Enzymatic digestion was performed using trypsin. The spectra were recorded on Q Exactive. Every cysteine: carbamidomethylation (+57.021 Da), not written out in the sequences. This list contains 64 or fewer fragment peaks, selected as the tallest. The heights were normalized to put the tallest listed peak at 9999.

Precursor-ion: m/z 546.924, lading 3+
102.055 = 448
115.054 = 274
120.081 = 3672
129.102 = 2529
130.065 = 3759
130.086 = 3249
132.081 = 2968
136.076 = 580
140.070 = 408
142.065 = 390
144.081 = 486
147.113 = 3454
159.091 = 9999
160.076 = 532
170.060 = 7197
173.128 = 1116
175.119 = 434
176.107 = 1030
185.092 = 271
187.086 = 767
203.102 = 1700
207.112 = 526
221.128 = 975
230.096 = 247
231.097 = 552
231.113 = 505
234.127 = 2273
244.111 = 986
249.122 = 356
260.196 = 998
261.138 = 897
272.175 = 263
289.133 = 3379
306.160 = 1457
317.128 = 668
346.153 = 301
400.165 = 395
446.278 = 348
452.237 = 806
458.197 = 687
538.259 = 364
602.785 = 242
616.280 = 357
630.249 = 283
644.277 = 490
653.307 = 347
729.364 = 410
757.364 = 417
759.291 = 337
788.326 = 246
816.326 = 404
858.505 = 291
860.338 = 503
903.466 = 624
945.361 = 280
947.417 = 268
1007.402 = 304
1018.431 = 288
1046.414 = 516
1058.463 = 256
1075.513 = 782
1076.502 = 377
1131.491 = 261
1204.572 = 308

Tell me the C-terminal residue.
Lysine (K).

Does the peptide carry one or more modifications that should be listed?
The answer is yes: deamidation on N6.

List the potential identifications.
1. WFTEGN(deam)DRGEWLK [secure, 98%]

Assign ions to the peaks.
102.055 = immonium E, 120.081 = immonium F, 129.102 = y1-H2O, 130.086 = y1-NH3, 147.113 = y1, 159.091 = immonium W, 260.196 = y2, 306.160 = a2, 446.278 = y3, 452.237 = y7 2+, 458.197 = internal DRGE, 538.259 = y9 2+, 602.785 = y10 2+, 653.307 = y11 2+, 903.466 = y7, 1075.513 = y9

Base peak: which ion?
Ion: immonium W. m/z: 159.091. Corresponds to the immonium ion of tryptophan.

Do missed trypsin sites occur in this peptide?
Yes, 1: after R8.

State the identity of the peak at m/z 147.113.
The peak at m/z 147.113 is y1: the last residue (K), charge 1+.

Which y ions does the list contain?
y1, y2, y3, y7, y9, y10 and y11.